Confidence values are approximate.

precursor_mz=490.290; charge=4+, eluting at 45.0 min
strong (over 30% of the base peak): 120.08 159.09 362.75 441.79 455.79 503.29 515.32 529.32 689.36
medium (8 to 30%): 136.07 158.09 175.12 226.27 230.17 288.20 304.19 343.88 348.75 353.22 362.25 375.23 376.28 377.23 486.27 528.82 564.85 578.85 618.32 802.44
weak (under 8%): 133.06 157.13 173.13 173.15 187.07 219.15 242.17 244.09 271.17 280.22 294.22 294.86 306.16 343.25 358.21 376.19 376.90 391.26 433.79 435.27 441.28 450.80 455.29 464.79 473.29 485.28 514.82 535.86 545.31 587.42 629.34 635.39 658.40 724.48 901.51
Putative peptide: [TMT6plex]-K[TMT6plex]HWFVLADQSLR
ID confidence: 0.99
Formula: C86[13C]8H146N22[15N]2O21; Monoisotopic mass: 1957.1303 Da; Explained intensity: 66%; Backbone bonds with an ion: 11 of 11; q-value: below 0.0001; Protein's organism: Homo sapiens; Residues whose order the peaks leave open: none
Labelled peaks: {"y1+": 175.12, "y2+": 288.20, "y3+": 375.23, "y4+": 503.29, "y5+": 618.32, "y6+": 689.36, "y7+": 802.44, "y8+": 901.51, "b1+": 587.42, "b1++": 294.22, "b2+": 724.48, "b2++": 362.75, "b2+++": 242.17, "b3++": 455.79, "b3+++": 304.19, "b4++": 529.32, "b4+++": 353.22, "b5++": 578.85, "b6++": 635.39, "y1-NH3+": 158.09, "y2-NH3+": 271.17, "y3-NH3+": 358.21, "y4-H2O+": 485.28, "y4-NH3+": 486.27, "internal AD": 187.07, "internal DQ": 244.09, "immonium F": 120.08, "immonium W": 159.09, "intact tag": 230.17}

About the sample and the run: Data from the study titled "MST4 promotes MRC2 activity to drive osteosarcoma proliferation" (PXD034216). The biological source of the sample is Homo sapiens. Conditions of this sample: strain: SaOS-2; material: osteosarcoma cells; tmt mix: MST4 overexpression and empty vector control, three replicates each. Enzyme used for proteolysis: trypsin. The fragmentation method was HCD, and the measurements were made on Orbitrap Fusion.